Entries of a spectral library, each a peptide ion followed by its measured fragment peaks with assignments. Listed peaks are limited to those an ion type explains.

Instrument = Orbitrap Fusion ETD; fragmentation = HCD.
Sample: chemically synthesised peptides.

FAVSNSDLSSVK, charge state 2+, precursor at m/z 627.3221
120.081 62 immonium F
129.102 27 y1-H2O
130.086 9 y1-NH3
147.113 26 y1
187.108 7 internal-VS
191.117 49 a2
219.112 83 b2
318.183 9 b3
333.213 7 y3
420.244 12 y4
533.331 13 y5
648.352 8 y6
735.387 15 y7
849.431 30 y8
919.431 7 y9-NH3
936.462 100 y9
1035.531 47 y10
1106.562 9 y11
Posterior probability: 99%

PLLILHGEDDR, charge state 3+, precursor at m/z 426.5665
110.071 78 immonium H
175.119 30 y1
183.149 86 a2
199.180 46 internal-LL-CO
211.143 36 b2
223.155 6 internal-LH-CO
227.175 50 internal-LL
251.149 18 internal-LH
290.145 62 y2
324.228 21 b3
340.259 16 internal-LLI
364.651 85 y6++
405.172 9 y3
421.193 44 y7++
437.311 19 b4
439.156 12 internal-HGED
477.736 22 y8++
534.279 46 y9++
590.820 27 y10++
591.234 100 y5
728.294 66 y6
841.377 50 y7
954.460 14 y8
Posterior probability: 99%

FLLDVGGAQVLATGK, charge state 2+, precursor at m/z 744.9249
120.081 32 immonium F
129.102 4 y1-H2O
147.112 4 y1
187.107 4 y2-NH3
201.122 5 internal-LD-CO
204.134 11 y2
229.118 13 internal-LD
233.164 99 a2
261.159 100 b2
305.181 18 y3
328.186 17 internal-LDV
374.244 9 b3
376.222 17 y4
441.269 4 internal-LLDV
489.270 27 b4
500.795 4 y11++
588.367 13 y6
716.429 11 y7
787.468 9 y8
844.487 29 y9
1097.589 5 y12-H2O
1115.602 57 y12
1228.690 37 y13
Posterior probability: 99%

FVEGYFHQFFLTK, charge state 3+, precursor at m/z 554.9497
110.071 8 immonium H
120.081 100 immonium F
129.102 10 y1-H2O
130.086 6 y1-NH3
136.076 11 immonium Y
147.113 15 y1
201.123 4 internal-VE-CO
219.149 94 a2
229.119 5 internal-VE
230.150 5 y2-H2O
247.144 19 b2
248.161 19 y2
350.134 6 internal-EGY
361.243 7 y3
460.751 10 y7++
508.314 6 y4
534.287 7 y8++
615.824 5 y9++
644.328 19 y10++
644.832 21 y10++ isotope
655.382 8 y5
700.346 38 y11-NH3++
708.850 41 y11++
709.352 46 y11++ isotope
758.383 12 y12++
758.884 17 y12++ isotope
766.415 4 y6-NH3
783.442 13 y6
920.499 14 y7
1067.564 6 y8
Posterior probability: 99%

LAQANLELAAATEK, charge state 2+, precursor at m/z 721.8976
101.071 40 immonium Q
129.102 37 y1-H2O
147.113 35 y1
157.133 30 a2
185.128 35 b2
200.102 26 internal-AQ
215.139 22 internal-LE-CO
243.134 37 internal-LE
258.145 20 y2-H2O
313.186 44 b3
377.202 32 y3
384.224 13 b4
448.242 24 y4
481.241 11 b5-NH3
498.269 11 b5
519.286 17 y5
590.314 50 y6
620.827 51 y12-H2O++
703.402 59 y7
814.438 12 y8-H2O
832.440 100 y8
945.530 46 y9
1059.566 75 y10
1130.607 73 y11
Posterior probability: 99%